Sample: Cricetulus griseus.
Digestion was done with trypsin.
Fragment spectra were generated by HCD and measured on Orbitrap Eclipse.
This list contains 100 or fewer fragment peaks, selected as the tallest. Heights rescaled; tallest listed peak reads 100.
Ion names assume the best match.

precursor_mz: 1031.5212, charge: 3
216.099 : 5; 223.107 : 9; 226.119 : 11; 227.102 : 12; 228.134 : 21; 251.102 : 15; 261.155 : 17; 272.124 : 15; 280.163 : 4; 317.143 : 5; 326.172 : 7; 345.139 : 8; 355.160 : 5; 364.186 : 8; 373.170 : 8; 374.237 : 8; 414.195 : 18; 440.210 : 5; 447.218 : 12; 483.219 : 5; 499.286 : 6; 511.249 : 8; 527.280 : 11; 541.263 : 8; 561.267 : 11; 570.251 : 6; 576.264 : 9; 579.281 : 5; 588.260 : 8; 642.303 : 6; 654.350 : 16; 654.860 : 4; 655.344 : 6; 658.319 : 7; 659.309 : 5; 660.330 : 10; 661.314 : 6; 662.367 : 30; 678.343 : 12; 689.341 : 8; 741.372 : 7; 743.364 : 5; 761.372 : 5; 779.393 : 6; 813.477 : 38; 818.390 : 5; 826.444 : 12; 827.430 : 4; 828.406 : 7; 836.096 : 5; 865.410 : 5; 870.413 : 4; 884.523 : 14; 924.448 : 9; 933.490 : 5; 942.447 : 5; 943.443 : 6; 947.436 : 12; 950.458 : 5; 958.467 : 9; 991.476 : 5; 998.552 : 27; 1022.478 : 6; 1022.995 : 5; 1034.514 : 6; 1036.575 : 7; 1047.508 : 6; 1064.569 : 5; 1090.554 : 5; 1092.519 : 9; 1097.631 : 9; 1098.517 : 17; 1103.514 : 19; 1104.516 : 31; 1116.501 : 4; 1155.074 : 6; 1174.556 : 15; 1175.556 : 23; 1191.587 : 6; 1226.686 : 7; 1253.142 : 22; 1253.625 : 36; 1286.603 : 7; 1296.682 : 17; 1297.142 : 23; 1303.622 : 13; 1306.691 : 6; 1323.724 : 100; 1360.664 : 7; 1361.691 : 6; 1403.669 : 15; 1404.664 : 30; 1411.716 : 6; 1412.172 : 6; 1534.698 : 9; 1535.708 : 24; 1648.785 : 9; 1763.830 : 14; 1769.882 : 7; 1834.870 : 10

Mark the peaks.
261.155: y(2) | 374.237: y(3) | 813.477: y(7) | 884.523: y(8) | 998.552: y(9) | 1097.631: y(10) | 1226.686: y(11) | 1323.724: y(12) | 662.367: y(12) 2+ | 251.102: b(2) | 364.186: b(3) | 579.281: b(5) | 678.343: b(6) | 779.393: b(7) | 942.447: b(8) | 1116.501: b(10) | 1769.882: b(16) | 1306.691: y(12)-NH3 | 561.267: b(5)-H2O | 660.330: b(6)-H2O | 661.314: b(6)-NH3 | 761.372: b(7)-H2O | 924.448: b(8)-H2O | 1098.517: b(10)-H2O | 223.107: a(2) | 272.124: SSP internal | 326.172: PEV internal | 345.139: TEN internal | 440.210: PEVN internal | 511.249: PEVNA internal | 541.263: PVTEN internal

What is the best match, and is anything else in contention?
SYLSQVTYSSPVTENLPEVNAPTQLINK (highly likely, 90%)
Probable co-eluting peptide: NIADLMTQAGVEELEGENK/2 at m/z 1030.98, with 228.134: b(2) | 414.195: b(4) | 447.218: y(4) | 527.280: b(5) | 576.264: y(5) | 658.319: b(6) | 689.341: y(6) | 818.390: y(7) | 947.436: y(8) | 958.467: b(9) | 1103.514: y(10) | 1174.556: y(11) | 1403.669: y(13) | 1534.698: y(14)